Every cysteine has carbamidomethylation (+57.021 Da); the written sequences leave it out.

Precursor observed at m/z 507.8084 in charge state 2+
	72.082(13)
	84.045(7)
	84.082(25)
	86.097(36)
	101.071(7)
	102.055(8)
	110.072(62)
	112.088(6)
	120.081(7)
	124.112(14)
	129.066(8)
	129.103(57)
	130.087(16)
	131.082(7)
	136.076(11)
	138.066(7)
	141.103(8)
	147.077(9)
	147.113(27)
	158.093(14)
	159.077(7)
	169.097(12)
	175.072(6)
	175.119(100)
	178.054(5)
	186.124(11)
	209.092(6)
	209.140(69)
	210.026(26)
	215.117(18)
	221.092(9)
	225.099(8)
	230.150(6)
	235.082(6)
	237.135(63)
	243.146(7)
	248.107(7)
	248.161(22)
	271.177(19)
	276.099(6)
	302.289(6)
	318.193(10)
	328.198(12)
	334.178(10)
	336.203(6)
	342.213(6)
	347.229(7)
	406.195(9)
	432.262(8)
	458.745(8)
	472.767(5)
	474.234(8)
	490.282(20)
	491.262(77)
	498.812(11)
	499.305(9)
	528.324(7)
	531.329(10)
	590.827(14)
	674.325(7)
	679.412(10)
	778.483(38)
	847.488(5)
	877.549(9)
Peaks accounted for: 209.140 = a2 | 237.135 = b2 | 110.072 = immonium H | 129.103 = y1-H2O | 778.483 = y7 | 147.113 = y1 | 84.082 = immonium K-NH3 | 248.161 = y2 | 130.087 = y1-NH3 | 72.082 = immonium V | 679.412 = y6 | 318.193 = b3-H2O | 877.549 = y8 | 432.262 = int. VFGK | 120.081 = immonium F | 347.229 = y3 | 230.150 = y2-H2O | 336.203 = b3
Best candidate: HVVFGKVTK
Estimated probability: 99%
PTMs: none
Precursor error: +0.0 ppm
Matched intensity: 42%
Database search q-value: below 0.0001
Source protein: Peptidyl-prolyl cis-trans isomerase (Esi_0014_0052, D8LET8)
Location: 133-141
Taxon: Ectocarpus siliculosus
Precursor neutral mass: 1013.602 Da

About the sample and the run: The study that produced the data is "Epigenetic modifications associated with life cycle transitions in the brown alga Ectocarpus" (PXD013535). This one is from Ectocarpus siliculosus. Sample conditions: strain: Ec32; material: histones from isolated nuclei; extract: acid-extracted histones, SDS-PAGE gel band, protease digest. The proteins had been digested by trypsin. MS2 spectra: HCD, acquired on Q Exactive HF-X.